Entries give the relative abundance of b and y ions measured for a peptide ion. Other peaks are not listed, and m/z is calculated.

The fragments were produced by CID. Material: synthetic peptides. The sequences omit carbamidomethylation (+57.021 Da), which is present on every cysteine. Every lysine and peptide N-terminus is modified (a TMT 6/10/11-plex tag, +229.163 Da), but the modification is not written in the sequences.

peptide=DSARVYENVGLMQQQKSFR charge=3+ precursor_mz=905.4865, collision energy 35
345.197: 0.50 [b1]; 409.219: 0.12 [y3]; 432.229: 0.12 [b2]; 447.772: 0.06 [y5++]; 461.253: 0.06 [b6++]; 503.266: 0.19 [b3]; 511.801: 0.12 [y6++]; 525.775: 0.25 [b7++]; 575.830: 0.19 [y7++]; 582.796: 0.31 [b8++];
632.330: 0.19 [b9++]; 641.350: 0.31 [y8++]; 659.367: 0.19 [b4]; 660.841: 0.44 [b10++]; 697.892: 0.19 [y9++]; 717.383: 0.37 [b11++]; 726.403: 0.37 [y10++]; 758.436: 0.19 [b5]; 766.477: 0.25 [y4]; 775.937: 0.25 [y11++];
782.903: 0.25 [b12++]; 832.959: 0.81 [y12++]; 846.932: 0.50 [b13++]; 894.536: 0.62 [y5]; 897.480: 0.25 [y13++]; 910.962: 0.12 [b14++]; 921.499: 0.06 [b6]; 974.991: 0.06 [b15++]; 979.012: 0.37 [y14++]; 1022.594: 0.31 [y6];
1028.546: 0.44 [y15++]; 1050.542: 0.31 [b7]; 1106.597: 0.44 [y16++]; 1150.653: 0.37 [y7]; 1153.620: 0.37 [b16++]; 1164.585: 0.25 [b8]; 1185.631: 0.81 [y18++]; 1197.136: 0.06 [b17++]; 1263.653: 0.25 [b9]; 1270.670: 1.00 [b18++];
1281.693: 0.75 [y8]; 1320.675: 0.12 [b10]; 1394.778: 0.12 [y9]; 1433.759: 0.12 [b11]; 1451.799: 0.25 [y10]; 1564.799: 0.12 [b12]

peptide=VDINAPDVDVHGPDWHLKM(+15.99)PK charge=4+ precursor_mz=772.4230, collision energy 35
376.276: 0.06 [y1]; 444.266: 0.12 [b2]; 473.328: 0.16 [y2]; 489.315: 0.06 [y4++]; 545.857: 0.06 [y5++]; 557.350: 0.06 [b3]; 561.653: 0.12 [y10+++]; 620.364: 0.03 [y3]; 671.393: 0.09 [b4]; 678.705: 0.03 [y13+++];
702.870: 0.34 [b11++]; 704.023: 0.31 [b17+++]; 711.727: 0.31 [y14+++]; 742.430: 0.38 [b5]; 782.421: 0.16 [y16+++]; 813.466: 0.25 [y9++]; 823.109: 0.12 [b18+++]; 837.420: 0.50 [b14++]; 841.976: 1.00 [y10++]; 881.809: 0.12 [y19+++];
910.506: 0.47 [y11++]; 930.460: 0.03 [b15++]; 954.509: 0.31 [b7]; 960.040: 0.03 [y12++]; 977.622: 0.16 [y4]; 998.989: 0.06 [b16++]; 1017.553: 0.09 [y13++]; 1053.578: 0.03 [b8]; 1168.605: 0.41 [b9]; 1267.673: 0.31 [b10];
1404.732: 0.03 [b11]

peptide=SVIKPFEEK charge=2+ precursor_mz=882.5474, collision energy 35
317.202: 0.34 [b1]; 376.276: 0.89 [y1]; 416.271: 0.55 [b2]; 443.810: 0.05 [b4++]; 492.336: 0.01 [b5++]; 505.318: 1.00 [y2]; 529.355: 0.62 [b3]; 565.871: 0.02 [b6++]; 618.374: 0.38 [y6++]; 630.392: 0.22 [b7++];
634.361: 0.46 [y3]; 674.916: 0.50 [y7++]; 694.913: 0.35 [b8++]; 724.450: 0.73 [y8++]; 781.429: 0.24 [y4]; 878.482: 0.18 [y5]; 886.613: 0.81 [b4]; 983.665: 0.04 [b5]; 1130.734: 0.19 [b6]; 1235.740: 0.87 [y6];
1259.776: 0.66 [b7]; 1348.824: 0.50 [y7]; 1388.819: 0.59 [b8]; 1447.892: 0.20 [y8]

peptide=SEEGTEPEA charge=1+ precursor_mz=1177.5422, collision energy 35
446.245: 0.06 [b2]; 575.287: 0.13 [b3]; 632.309: 0.06 [b4]; 733.357: 0.18 [b5]; 861.347: 0.02 [y8]; 862.399: 1.00 [b6]; 959.452: 0.03 [b7]; 1088.495: 0.23 [b8]

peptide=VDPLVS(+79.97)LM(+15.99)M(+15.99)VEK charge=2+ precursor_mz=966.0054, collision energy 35
329.239: 0.07 [b1]; 376.276: 0.15 [y1]; 444.266: 1.00 [b2]; 505.318: 0.06 [y2]; 506.274: 0.02 [y6++]; 541.318: 0.02 [b3]; 604.387: 0.04 [y3]; 654.402: 0.07 [b4]; 695.850: 0.02 [y9++]; 744.376: 0.03 [y10++];
751.422: 0.03 [y4]; 753.471: 0.28 [b5]; 801.890: 0.02 [y11++]; 898.458: 0.08 [y5]; 920.469: 0.05 [b6]; 1011.542: 0.06 [y6]; 1178.540: 0.12 [y7]; 1180.589: 0.06 [b8]; 1277.608: 0.02 [y8]; 1327.624: 0.07 [b9];
1390.693: 0.26 [y9]; 1426.693: 0.02 [b10]; 1487.745: 0.27 [y10]; 1555.735: 0.03 [b11]; 1602.772: 0.02 [y11]

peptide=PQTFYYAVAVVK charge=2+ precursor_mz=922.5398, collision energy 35
327.223: 0.02 [b1]; 376.276: 1.00 [y1]; 455.282: 0.25 [b2]; 475.344: 0.65 [y2]; 489.813: 0.05 [y7++]; 556.329: 0.32 [b3]; 571.345: 0.03 [y8++]; 574.413: 0.44 [y3]; 644.879: 0.06 [y9++]; 645.450: 0.71 [y4];
695.403: 0.05 [y10++]; 703.398: 0.59 [b4]; 744.518: 0.41 [y5]; 759.432: 0.35 [y11++]; 815.555: 0.54 [y6]; 866.461: 0.83 [b5]; 978.619: 0.51 [y7]; 1029.524: 0.59 [b6]; 1100.561: 0.71 [b7]; 1141.682: 0.54 [y8];
1199.630: 0.68 [b8]; 1270.667: 0.52 [b9]; 1288.750: 0.30 [y9]; 1369.735: 0.51 [b10]; 1389.798: 0.17 [y10]; 1468.804: 0.30 [b11]; 1517.857: 0.06 [y11]